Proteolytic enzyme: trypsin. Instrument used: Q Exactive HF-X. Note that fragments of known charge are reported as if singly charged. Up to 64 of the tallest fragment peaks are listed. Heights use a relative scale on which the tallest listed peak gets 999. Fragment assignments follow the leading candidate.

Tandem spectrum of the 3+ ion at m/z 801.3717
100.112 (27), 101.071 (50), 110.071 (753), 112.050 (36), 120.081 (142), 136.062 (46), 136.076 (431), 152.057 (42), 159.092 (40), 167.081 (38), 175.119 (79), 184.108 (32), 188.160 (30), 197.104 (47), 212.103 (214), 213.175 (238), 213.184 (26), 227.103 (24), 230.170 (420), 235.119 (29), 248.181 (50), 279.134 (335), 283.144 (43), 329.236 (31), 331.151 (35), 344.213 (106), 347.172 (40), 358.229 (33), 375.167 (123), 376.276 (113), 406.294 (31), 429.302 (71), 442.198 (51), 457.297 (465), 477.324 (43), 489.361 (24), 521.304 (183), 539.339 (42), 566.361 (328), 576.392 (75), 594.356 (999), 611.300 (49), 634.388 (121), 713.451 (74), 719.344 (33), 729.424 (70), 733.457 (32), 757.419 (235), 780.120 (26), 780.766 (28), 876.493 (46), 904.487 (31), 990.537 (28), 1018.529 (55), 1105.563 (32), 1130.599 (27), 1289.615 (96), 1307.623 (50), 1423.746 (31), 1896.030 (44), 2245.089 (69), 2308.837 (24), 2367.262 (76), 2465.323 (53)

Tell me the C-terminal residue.
Tyrosine (Y).

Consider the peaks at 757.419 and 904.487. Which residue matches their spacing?
For a gap of 147.068, the match is phenylalanine (F), with residue mass 147.068.

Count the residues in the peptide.
Residue count: 18.

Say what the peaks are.
110.071 imm. H, 120.081 imm. F, 136.076 imm. Y, 184.108 internal PN-CO, 212.103 internal PN, 230.170 cleaved tag, 235.119 internal HP, 279.134 y2, 344.213 b1, 375.167 internal PNY, 429.302 a2, 442.198 y3, 457.297 b2, 566.361 a3, 594.356 b3, 729.424 a4, 757.419 b4, 876.493 a5, 904.487 b5, 990.537 a6, 1018.529 b6, 1105.563 b7, 1289.615 b9-H2O, 1307.623 b9

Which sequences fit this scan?
1) (tmt)-NLHYFNSDSFASHPNYPY (prob. 99%)

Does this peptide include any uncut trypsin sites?
Count: 0.

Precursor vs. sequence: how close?
The m/z calculates to 801.3728, so the error is -1.4 ppm.